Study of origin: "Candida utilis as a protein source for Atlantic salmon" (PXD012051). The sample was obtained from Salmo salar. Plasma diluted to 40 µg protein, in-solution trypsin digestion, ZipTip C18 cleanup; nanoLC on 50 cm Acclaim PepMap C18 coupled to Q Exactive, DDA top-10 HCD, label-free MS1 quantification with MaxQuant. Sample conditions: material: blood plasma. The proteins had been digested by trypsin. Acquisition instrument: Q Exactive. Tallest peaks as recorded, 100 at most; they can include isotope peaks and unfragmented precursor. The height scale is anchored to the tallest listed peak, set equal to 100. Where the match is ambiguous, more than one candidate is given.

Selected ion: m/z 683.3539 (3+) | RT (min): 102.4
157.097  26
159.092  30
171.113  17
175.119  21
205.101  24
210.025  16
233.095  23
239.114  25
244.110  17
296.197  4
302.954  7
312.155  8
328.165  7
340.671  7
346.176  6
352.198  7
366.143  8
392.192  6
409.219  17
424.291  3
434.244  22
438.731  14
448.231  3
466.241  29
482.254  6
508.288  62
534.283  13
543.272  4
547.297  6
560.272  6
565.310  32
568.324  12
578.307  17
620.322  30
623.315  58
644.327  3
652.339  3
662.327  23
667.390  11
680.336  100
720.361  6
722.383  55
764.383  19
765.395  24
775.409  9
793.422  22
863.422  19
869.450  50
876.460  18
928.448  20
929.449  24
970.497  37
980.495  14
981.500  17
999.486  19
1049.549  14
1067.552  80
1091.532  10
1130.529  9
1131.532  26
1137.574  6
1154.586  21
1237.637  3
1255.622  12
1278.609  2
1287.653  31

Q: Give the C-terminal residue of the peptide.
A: Arginine, R.

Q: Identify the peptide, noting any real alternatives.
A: HTLNVDITSPTFVDVSFR
Posterior probability: 99%

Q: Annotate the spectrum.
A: [(175.12, "y1"), (409.22, "y3"), (508.29, "y4"), (623.32, "y5"), (722.38, "y6"), (869.45, "y7"), (970.50, "y8"), (1067.55, "y9"), (534.28, "y9^2"), (1154.59, "y10"), (1255.62, "y11"), (239.11, "b2"), (352.20, "b3"), (466.24, "b4"), (565.31, "b5"), (680.34, "b6"), (340.67, "b6^2"), (793.42, "b7"), (981.50, "b9"), (392.19, "y3-NH3"), (1049.55, "y9-H2O"), (448.23, "b4-H2O"), (547.30, "b5-H2O"), (662.33, "b6-H2O"), (775.41, "b7-H2O"), (876.46, "b8-H2O"), (438.73, "b8-H2O^2"), (652.34, "a6"), (328.17, "int(PTF-H2O)"), (346.18, "int(PTF)"), (560.27, "int(PTFVD)")]

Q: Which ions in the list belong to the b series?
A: b2, b3, b4, b5, b6, b7 and b9.

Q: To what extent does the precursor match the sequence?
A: Since the calculated m/z is 683.3531, the error works out to +1.2 ppm.

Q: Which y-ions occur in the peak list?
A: y1, y3, y4, y5, y6, y7, y8, y9, y10 and y11.

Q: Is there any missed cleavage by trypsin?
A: It has none.